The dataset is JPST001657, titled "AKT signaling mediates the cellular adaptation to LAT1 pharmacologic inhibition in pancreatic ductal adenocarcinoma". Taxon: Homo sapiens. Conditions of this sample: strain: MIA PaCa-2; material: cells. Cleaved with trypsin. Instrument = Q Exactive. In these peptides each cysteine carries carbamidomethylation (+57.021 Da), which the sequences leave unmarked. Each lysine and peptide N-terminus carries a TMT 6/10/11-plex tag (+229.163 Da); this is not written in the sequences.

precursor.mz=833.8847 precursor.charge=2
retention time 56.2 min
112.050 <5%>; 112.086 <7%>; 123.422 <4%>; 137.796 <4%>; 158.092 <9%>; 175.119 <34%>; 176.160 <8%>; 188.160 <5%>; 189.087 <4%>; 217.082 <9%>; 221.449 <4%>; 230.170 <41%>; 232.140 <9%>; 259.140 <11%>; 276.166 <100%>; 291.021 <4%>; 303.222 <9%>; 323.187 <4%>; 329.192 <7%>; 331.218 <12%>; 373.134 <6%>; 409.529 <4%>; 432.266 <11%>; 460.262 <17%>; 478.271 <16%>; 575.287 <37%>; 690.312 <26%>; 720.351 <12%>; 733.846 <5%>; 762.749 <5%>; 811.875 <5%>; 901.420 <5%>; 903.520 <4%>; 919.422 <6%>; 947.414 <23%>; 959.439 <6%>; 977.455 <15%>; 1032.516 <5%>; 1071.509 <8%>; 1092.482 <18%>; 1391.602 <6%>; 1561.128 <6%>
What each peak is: 175.119: y1 +R, 276.166: y2 +T, 720.351: y6, 977.455: y8 +QE, 1092.482: y9 +D, 331.218: b1 +T, 460.262: b2 +E, 575.287: b3 +N(deam), 690.312: b4 +D, 947.414: b6 +QE, 1391.602: b10, 158.092: y1-NH3, 259.140: y2-NH3, 959.439: y8-H2O, 303.222: a1, 432.266: a2, 919.422: a6, 189.087: internal SE-CO, 217.082: internal SE, 373.134: internal DQE, 112.086: immonium R-NH3, 230.170: tag ion
Proposed sequence: TEN(deam)DQEISEDTR (very strong, 99%)
Precursor error: +1.0 ppm
Source protein: Zinc finger protein 3 (ZNF3, P17036)
Taxon: Homo sapiens
Precursor neutral mass: 1665.755 Da
Order taken from the database: Q5-E6, I7-D10